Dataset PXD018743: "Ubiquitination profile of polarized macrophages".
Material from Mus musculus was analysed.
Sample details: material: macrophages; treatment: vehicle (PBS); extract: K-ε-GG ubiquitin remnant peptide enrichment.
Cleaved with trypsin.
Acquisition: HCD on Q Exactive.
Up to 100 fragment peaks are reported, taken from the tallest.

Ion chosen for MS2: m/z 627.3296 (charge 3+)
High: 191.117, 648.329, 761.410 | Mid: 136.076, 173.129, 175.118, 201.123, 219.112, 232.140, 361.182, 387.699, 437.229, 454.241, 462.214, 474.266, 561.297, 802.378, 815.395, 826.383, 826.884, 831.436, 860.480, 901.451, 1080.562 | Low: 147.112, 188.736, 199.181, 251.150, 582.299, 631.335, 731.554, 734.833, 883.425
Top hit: AFPNK(+114.04)QGYVLSSIEGR
Estimated probability: 99%
Alternative assignments: nothing close
PTMs: a diglycine remnant of ubiquitin on K5
Chemical formula: C83H130N24O26
Precursor mass error: +4.3 ppm
Explained intensity: 76%
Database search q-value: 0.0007
From protein: Mitotic checkpoint protein BUB3 (Bub3, Q9WVA3)
Position in protein: 187-202
Taxon: Mus musculus
Order not fixed by the main ion series: A1-F2, P3-Q6, G7-Y8
Fragment matches:
136.076: Imm-Y
173.129: internal-LS-CO
175.118: y1+
191.117: a2+
201.123: internal-LS
219.112: b2+
232.140: y2+
361.182: y3+
454.241: internal-PNK(+114.04)
474.266: y4+
561.297: y5+
582.299: internal-PNK(+114.04)Q
648.329: y6+
761.410: y7+
802.378: internal-PNK(+114.04)QGY
831.436: y14++
860.480: y8+
1080.562: y10+